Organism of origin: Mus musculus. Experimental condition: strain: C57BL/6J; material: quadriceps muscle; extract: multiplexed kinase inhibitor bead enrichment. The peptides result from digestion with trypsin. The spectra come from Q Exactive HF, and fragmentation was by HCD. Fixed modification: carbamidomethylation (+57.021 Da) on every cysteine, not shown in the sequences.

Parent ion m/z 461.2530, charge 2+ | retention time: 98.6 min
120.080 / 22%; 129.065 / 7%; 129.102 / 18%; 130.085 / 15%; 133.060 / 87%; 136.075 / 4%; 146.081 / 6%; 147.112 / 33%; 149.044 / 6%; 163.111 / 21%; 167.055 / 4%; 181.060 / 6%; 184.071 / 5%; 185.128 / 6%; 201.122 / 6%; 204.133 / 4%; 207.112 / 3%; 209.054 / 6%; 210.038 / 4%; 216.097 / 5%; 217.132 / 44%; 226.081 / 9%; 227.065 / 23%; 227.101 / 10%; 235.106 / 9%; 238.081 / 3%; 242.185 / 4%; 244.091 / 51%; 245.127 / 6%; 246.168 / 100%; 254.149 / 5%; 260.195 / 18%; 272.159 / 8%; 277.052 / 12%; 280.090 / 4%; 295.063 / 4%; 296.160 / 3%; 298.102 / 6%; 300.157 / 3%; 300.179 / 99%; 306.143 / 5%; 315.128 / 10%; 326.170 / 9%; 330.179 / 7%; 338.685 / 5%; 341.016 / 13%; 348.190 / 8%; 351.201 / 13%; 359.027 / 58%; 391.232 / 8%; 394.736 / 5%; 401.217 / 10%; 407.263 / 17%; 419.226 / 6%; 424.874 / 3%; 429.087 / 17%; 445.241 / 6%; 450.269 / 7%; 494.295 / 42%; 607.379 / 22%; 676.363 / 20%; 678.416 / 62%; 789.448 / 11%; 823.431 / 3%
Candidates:
* DQALSFLK (confident, 99%)
Modified residues: none
Chemical formula: C42H68N10O13
Theoretical neutral mass: 920.4967 Da
Precursor error: -5.7 ppm
Explained intensity: 38%
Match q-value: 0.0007
Protein's organism: Mus musculus
Precursor neutral mass: 920.491 Da
Specificity: one end was not made by the enzyme
Fragment assignments:
120.080  immonium F
129.102  y1-H2O
130.085  y1-NH3
147.112  y1
216.097  a2
226.081  b2-H2O
227.065  b2-NH3
242.185  y2-H2O
244.091  b2
254.149  int ALS-H2O
260.195  y2
272.159  int ALS
298.102  b3-NH3
315.128  b3
330.179  int LSF-H2O
348.190  int LSF
394.736  y7-H2O 2+
407.263  y3
419.226  int ALSF
494.295  y4
607.379  y5
678.416  y6
789.448  y7-NH3